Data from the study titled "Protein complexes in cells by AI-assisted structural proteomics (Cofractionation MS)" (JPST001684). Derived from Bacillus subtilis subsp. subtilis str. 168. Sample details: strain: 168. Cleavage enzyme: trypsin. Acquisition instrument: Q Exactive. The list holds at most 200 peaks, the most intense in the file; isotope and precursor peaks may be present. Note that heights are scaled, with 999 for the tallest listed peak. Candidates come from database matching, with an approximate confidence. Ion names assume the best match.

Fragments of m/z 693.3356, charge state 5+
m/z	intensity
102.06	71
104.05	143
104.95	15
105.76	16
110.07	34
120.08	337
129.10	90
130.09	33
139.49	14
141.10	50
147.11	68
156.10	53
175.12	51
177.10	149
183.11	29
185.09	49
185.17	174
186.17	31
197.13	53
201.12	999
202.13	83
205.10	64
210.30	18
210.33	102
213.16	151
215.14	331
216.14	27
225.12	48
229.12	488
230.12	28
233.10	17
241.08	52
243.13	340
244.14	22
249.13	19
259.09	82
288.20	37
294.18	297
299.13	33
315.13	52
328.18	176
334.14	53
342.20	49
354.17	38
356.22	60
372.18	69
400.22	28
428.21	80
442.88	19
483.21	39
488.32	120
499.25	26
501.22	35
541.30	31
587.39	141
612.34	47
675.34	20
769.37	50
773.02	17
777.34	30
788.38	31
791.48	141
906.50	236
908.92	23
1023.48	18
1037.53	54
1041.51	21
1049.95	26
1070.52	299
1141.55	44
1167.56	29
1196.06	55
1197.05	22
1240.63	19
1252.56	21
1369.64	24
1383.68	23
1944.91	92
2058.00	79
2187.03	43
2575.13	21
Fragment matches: 102.06 Imm-E; 104.05 Imm-M; 110.07 Imm-H; 120.08 Imm-F; 129.10 y1-H2O; 130.09 y1-NH3; 147.11 y1; 177.10 internal GF-CO; 185.17 internal IV-CO; 186.17 internal IV-CO M+1; 201.12 a2; 202.13 a2 M+1; 205.10 internal GF; 213.16 internal IV; 215.14 internal LE-CO; 216.14 internal LE-CO M+1; 225.12 internal LE-H2O; 229.12 b2; 230.12 b2 M+1; 241.08 internal EE-H2O; 243.13 internal LE; 244.14 internal LE M+1; 259.09 internal EE; 294.18 y2; 328.18 b3; 334.14 internal GFE; 342.20 internal VLE; 356.22 internal LEL; 372.18 internal ELE; 501.22 internal ELEE; 788.38 y6; 1070.52 y9; 1141.55 y10; 1167.56 y20++; 1196.06 y21++; 1240.63 y11; 1252.56 y22-H2O++; 1383.68 y12; 1944.91 y17; 2058.00 y18; 2187.03 y19
Best match: DIVLELEEMGFEIEASHHE[+14.0157]VAPGQHEIDFK
Match confidence: 0.35
Other possibilities: another sequence or form (0.65)
Neutral mass: 3461.642 Da